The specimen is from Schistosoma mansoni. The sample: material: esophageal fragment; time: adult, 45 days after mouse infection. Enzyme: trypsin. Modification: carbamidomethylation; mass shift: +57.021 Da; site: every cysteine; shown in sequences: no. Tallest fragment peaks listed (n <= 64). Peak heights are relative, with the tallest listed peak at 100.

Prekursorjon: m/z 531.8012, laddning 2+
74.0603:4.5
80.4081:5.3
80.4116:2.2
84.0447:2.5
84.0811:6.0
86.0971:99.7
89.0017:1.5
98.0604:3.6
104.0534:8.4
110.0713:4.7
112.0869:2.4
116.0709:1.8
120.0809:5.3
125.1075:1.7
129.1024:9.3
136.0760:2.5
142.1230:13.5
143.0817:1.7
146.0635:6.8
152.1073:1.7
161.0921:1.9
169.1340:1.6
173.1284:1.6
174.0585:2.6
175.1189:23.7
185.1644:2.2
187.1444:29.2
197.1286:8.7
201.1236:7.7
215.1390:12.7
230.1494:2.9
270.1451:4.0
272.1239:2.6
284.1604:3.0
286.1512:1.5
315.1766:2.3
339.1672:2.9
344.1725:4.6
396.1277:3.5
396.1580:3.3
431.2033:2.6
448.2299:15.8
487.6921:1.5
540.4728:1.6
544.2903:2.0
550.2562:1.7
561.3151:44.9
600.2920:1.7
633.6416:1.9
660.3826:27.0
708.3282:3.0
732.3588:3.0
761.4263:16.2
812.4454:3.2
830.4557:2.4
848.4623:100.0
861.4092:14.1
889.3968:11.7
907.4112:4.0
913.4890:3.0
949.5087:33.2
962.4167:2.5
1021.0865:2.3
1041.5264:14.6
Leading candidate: ITSTVLSWR
Est. probability: 99%
Elemental formula: C48H79N13O14 | Theoretical neutral mass: 1061.5869 Da | Share of listed intensity explained: 71% | Backbone bonds with an ion: 7 of 8 | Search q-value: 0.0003
Ion assignments: y7 = 848.4623; Imm-L/I = 86.0971; y4 = 561.3151; y8 = 949.5087; a2 = 187.1444; y5 = 660.3826; y1 = 175.1189; y6 = 761.4263; y3 = 448.2299; b2 = 215.1390; b2-H2O = 197.1286; int. TV = 201.1236; y2-NH3 = 344.1725; Imm-T = 74.0603; b3-H2O = 284.1604; y3-NH3 = 431.2033; Imm-R-NH3 = 112.0869; y7-H2O = 830.4557; y4-NH3 = 544.2903; int. TV-CO = 173.1284